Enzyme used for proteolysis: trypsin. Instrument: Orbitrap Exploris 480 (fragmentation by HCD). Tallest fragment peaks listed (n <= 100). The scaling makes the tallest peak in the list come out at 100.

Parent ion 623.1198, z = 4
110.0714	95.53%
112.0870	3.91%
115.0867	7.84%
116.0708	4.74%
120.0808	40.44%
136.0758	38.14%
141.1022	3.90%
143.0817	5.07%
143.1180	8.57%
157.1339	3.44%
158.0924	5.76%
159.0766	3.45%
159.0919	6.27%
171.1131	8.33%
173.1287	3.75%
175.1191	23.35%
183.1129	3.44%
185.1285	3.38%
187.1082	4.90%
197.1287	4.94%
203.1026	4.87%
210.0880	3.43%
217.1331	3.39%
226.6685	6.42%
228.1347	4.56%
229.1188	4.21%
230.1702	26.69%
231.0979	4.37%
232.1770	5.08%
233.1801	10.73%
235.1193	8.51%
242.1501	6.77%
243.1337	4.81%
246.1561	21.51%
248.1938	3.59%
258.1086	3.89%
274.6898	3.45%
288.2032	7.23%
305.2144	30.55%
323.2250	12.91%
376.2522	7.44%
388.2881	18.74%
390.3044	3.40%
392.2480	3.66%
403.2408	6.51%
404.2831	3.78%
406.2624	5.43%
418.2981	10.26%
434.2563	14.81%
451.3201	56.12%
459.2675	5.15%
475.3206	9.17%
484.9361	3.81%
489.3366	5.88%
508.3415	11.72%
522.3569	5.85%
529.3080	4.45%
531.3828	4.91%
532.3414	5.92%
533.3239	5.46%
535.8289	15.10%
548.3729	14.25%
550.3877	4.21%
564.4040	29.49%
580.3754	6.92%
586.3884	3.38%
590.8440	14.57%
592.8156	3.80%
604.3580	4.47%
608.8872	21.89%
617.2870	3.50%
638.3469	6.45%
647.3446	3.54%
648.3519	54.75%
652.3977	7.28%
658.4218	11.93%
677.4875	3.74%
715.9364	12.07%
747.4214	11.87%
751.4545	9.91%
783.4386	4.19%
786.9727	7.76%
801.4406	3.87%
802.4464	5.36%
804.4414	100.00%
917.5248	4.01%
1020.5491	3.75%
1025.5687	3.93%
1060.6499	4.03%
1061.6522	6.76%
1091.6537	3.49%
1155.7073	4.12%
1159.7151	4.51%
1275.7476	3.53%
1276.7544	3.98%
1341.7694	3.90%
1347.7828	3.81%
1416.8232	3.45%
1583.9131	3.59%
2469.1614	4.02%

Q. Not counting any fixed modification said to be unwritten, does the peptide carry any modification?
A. Yes; a TMTpro tag on the N-terminus and a TMTpro tag on K18.

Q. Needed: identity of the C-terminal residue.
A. Lysine, K.

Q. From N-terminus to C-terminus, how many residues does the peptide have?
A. A total of 18 residues.

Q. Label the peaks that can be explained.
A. 804.4414 = b5, 451.3201 = y1, 648.3519 = b3, 305.2144 = intact tag, 608.8872 = y8++, 434.2563 = b1, 548.3729 = y2, 715.9364 = y10++, 658.4218 = y9++, 747.4214 = b4, 751.4545 = y11++, 786.9727 = y12++, 580.3754 = y7++, 242.1501 = int GLA, 533.3239 = b2, 406.2624 = y8+++, 917.5248 = b6, 112.0870 = Imm-R-NH3, 258.1086 = int AAD, 274.6898 = y2++

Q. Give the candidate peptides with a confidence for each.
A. (tmtpro)-EVDVGLAADVGTLQRLPK(tmtpro)
Est. probability: 0.99
Runners-up: -